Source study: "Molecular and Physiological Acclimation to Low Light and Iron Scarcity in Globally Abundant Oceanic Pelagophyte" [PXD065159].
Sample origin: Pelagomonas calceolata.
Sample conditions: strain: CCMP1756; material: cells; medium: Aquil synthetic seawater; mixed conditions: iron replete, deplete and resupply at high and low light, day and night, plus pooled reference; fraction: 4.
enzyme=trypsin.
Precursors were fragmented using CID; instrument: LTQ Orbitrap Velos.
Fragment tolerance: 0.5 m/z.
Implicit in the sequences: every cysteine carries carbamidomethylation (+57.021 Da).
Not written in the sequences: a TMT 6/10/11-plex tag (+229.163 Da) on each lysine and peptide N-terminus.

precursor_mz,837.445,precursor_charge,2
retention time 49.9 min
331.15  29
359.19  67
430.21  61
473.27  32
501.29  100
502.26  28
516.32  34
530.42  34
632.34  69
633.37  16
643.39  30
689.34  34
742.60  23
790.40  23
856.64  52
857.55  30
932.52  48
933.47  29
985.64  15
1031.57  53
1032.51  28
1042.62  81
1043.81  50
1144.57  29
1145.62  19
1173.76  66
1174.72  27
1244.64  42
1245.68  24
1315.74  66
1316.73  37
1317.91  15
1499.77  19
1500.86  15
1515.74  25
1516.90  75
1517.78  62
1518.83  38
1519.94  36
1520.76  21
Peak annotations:
mz,ion
331.15,a1
359.19,b1
430.21,b2
473.27,y5 or a3
501.29,b3
502.26,b3 M+1
530.42,y6
632.34,b4
633.37,b4 M+1
643.39,y7
689.34,b5
742.60,y8
790.40,a6
856.64,y9
857.55,y9 M+1
932.52,b7
933.47,b7 M+1
985.64,y10
1031.57,b8
1032.51,b8 M+1
1042.62,y11
1043.81,y11 M+1
1144.57,b9
1145.62,b9 M+1
1173.76,y12
1174.72,y12 M+1
1244.64,y13
1245.68,y13 M+1
1315.74,y14
1316.73,y14 M+1
1499.77,b14
1500.86,b14 M+1
Peptide: EAAMGENVIGGVAAR (prob. 99%)
PTMs: only the fixed ones; Intensity explained: 81%; Source protein: Uncharacterized protein (PECAL_4P06960, A0A8J2WYG4); Organism: Pelagomonas calceolata; Measured neutral mass: 1672.875 Da; Order not fixed by the main ion series: G10-A14